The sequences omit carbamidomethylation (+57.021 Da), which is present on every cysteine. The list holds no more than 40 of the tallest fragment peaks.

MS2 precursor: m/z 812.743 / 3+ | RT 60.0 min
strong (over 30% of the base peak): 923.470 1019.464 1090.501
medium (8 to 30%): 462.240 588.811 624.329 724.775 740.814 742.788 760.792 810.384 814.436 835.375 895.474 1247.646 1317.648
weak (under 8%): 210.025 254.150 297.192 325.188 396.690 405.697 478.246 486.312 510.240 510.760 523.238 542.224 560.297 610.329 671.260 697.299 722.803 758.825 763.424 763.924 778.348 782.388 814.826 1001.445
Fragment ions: {"y4": 478.246, "y8": 778.348, "y9 +G": 835.375, "y11 +PS": 1019.464, "y11++": 510.240, "y12 +A": 1090.501, "y15 +GAV": 1317.648, "b5": 523.238, "b7 +SS": 697.299, "b8 +L": 810.384, "b8++": 405.697, "b9 +L": 923.470, "b9++": 462.240, "b10++ +P": 510.760, "b11++ +V": 560.297, "b12++ +G": 588.811, "b13 +A": 1247.646, "b13++": 624.329, "y11-H2O": 1001.445, "b8-H2O++": 396.690, "a8": 782.388, "a9": 895.474, "internal PVG": 254.150, "internal PVGA": 325.188}
Peptide matches:
- RGHGDSSLLPVGAVAPSGGGADETTK | 99%
PTMs: none
Monoisotopic mass: 2435.2041 Da
Matched intensity: 82%
Bonds covered: 13 of 25
Observed mass: 2435.207 Da
Order not shown by the fragments: R1-D5, P16-S17, G19-D22, E23-K26

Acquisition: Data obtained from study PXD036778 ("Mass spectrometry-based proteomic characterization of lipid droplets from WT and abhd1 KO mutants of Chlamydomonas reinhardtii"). The sample material stems from Chlamydomonas reinhardtii. Enzyme: trypsin. The data come from Q Exactive HF.